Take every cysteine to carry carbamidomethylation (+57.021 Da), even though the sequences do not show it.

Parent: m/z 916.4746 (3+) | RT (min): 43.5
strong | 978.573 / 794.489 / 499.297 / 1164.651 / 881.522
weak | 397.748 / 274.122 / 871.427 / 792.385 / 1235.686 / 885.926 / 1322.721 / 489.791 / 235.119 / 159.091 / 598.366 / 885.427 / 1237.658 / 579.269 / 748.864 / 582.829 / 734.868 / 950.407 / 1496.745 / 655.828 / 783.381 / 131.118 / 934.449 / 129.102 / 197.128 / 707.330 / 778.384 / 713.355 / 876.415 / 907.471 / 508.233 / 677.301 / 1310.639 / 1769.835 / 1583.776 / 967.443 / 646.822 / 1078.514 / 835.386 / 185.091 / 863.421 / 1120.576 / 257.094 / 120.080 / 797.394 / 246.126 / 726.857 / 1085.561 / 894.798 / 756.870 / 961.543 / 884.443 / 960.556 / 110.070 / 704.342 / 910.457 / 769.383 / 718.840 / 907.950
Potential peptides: {"ICPHAGAQDKFSLSAWPSPVVPLGGR": "firm, 99%"}
Error: +0.2 ppm
Matched intensity: 79%
Cleavages seen: 15 of 25
Order not fixed by the main ion series: I1-C2, P3-H4, G6-A7, F11-L13, P19-V20, P22-R26
Interpreted peaks:
499.297,y5
598.366,y6
794.489,y8
397.748,y8^2
881.522,y9
978.573,y10
489.791,y10^2
1164.651,y11
582.829,y11^2
1235.686,y12
1322.721,y13
1237.658,y24^2
274.122,b2
508.233,b4
579.269,b5
707.330,b7
835.386,b8
950.407,b9
1078.514,b10
713.355,b13^2
756.870,b14^2
1583.776,b15
792.385,b15^2
1769.835,b16
885.427,b16^2
960.556,y10-H2O
961.543,y10-NH3
704.342,b13-H2O^2
783.381,b15-H2O^2
876.415,b16-H2O^2
246.126,a2
185.091,int(PS)
197.128,int(PV)
235.119,int(PH)
110.070,H immonium
120.080,F immonium
159.091,W immonium
885.926,b16^2 M+1

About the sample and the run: Conditions of this sample: run type: standard. Fragmentation: HCD. Sample: chemically synthesised peptides.